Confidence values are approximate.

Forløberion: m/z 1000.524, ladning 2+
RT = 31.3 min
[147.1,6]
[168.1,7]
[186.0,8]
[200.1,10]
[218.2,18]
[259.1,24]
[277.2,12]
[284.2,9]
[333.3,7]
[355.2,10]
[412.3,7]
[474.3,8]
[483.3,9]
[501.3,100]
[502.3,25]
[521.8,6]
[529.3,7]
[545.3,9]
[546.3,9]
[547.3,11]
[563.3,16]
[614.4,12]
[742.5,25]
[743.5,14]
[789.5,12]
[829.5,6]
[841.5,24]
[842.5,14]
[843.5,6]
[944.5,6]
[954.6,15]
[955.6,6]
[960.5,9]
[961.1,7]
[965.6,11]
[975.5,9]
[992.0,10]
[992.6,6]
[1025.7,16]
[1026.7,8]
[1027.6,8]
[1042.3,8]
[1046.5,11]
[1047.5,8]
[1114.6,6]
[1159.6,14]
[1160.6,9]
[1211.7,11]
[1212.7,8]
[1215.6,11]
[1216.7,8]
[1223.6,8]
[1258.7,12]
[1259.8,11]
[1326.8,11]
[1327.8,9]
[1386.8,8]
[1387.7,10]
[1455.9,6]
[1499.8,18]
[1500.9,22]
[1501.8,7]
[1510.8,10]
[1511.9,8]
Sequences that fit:
1. LTESDKDWAIVGAIPADAK (confidence 99%)
Monoisotopic mass: 1999.0262 Da | Intensity explained: 61% | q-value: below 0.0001 | Species: Nitrosopumilus maritimus | Order not fixed by the main ion series: L1-D5, G12-A13, P15-A16
Fragment matches: 147.1 y1; 218.2 y2; 333.3 y3; 412.3 y9-H2O++; 483.3 y5-H2O; 501.3 y5; 502.3 y5 iso1; 529.3 b5-NH3; 546.3 b5; 614.4 y6; 742.5 y8; 743.5 y8 iso1; 789.5 b7; 841.5 y9; 842.5 y9 iso1; 954.6 y10; 955.6 y10 iso1; 975.5 b8; 1025.7 y11; 1026.7 y11 iso1; 1046.5 b9; 1047.5 b9 iso1; 1159.6 b10; 1160.6 b10 iso1; 1211.7 y12; 1212.7 y12 iso1; 1258.7 b11; 1259.8 b11 iso1; 1326.8 y13; 1327.8 y13 iso1; 1386.8 b13; 1499.8 b14

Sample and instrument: The specimen is from Nitrosopumilus maritimus SCM1. The sample: strain: SCM1; material: whole cells; medium: trace metal clean medium with 1 mM ammonia. The protein sample was treated with trypsin for digestion. These spectra were measured on Orbitrap Fusion. Low-resolution MS/MS; allow 0.5 m/z on fragment masses.